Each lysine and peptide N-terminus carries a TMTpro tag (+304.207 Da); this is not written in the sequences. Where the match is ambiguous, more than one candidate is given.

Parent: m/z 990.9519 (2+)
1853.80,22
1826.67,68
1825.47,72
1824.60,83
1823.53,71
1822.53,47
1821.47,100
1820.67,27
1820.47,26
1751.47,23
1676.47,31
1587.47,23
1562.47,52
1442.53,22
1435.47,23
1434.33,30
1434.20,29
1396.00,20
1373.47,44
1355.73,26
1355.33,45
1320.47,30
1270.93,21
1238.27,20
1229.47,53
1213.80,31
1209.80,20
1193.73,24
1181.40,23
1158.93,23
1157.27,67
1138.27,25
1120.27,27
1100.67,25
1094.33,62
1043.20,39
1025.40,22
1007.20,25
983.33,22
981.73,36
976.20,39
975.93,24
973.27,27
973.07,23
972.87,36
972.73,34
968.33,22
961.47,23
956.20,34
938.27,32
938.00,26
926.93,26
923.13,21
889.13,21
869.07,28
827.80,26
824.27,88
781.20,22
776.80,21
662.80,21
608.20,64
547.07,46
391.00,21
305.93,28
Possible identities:
#1 NQGGYGGSS(-h2o)SSSSYGSGR | less likely
#2 NQGGYGGSSS(-h2o)SSSYGSGR | less likely
#3 NQGGYGGSSSSSS(-h2o)YGSGR | less likely
#4 NQGGYGGSSSS(-h2o)SSYGSGR | less likely
Measured neutral mass: 1979.889 Da
Peak annotations, assuming the first:
824.27 b5
1157.27 y13
1094.33 b9
1562.47 y17
547.07 b2
1355.33 b12
1043.20 y11
981.73 prec-H2O²⁺
956.20 y10
938.27 b7
1434.33 y16
1320.47 y14
1007.20 b8-H2O
1181.40 b10
1435.47 y16 iso1
1587.47 b14-H2O
1025.40 b8
1442.53 b13
391.00 a1

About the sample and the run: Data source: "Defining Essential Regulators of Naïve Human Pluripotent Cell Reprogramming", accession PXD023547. Organism: Homo sapiens. The study identifies regulators of human primed-to-naïve pluripotent stem cell reprogramming using a genome-wide CRISPR screen. The mass spectrometry part uses qPLEX-RIME to compare chromatin-bound interactors of the PRC1.3 subunit PCGF3 in primed cells, primed cells after 48 hours in 5i/L/A reprogramming medium, naïve cells and primed cells lacking PCGF3/5, multiplexed with TMT 16-plex. Experimental condition: material: pluripotent stem cell chromatin; extract: anti-PCGF3+5 chromatin immunoprecipitation (RIME). enzyme=trypsin. Fragmentation: CID; instrument: Orbitrap Fusion Lumos. MS2 resolution: low (0.5 m/z tolerance).